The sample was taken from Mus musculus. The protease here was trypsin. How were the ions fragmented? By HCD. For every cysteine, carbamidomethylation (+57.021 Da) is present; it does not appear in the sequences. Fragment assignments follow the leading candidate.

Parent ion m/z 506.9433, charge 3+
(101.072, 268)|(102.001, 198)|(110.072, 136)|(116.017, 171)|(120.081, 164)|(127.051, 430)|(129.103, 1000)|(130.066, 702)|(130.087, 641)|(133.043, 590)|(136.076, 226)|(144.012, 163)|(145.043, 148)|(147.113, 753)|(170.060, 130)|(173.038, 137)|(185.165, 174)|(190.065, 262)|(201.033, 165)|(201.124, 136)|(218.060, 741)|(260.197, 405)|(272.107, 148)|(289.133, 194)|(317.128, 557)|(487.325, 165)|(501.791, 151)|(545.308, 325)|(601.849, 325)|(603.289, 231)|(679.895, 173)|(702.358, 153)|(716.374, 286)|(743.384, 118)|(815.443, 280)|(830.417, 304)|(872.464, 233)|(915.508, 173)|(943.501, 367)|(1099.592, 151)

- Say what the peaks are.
  * 129.103 = y1-H2O
* 147.113 = y1
* 218.060 = b2
* 130.087 = y1-NH3
* 133.043 = a1
* 317.128 = b3
* 260.197 = y2
* 601.849 = y10 2+
* 545.308 = y9 2+
* 101.072 = imm(Q)
* 190.065 = a2
* 289.133 = a3
* 679.895 = y12 2+
* 487.325 = y4
* 120.081 = imm(F)
* 501.791 = y8 2+
* 201.124 = internal IS
* 743.384 = internal PRFDVQ

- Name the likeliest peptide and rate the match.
  CGVISPRFDVQLK - secure, 99%

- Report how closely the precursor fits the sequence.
  Calc. m/z 506.9414, error +3.7 ppm.

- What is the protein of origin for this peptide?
  Small ribosomal subunit protein uS8 (Rps15a, P62245), residues 72 to 84.

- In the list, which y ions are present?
  y1, y2, y4, y8, y9, y10 and y12.

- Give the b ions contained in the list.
  b2 and b3.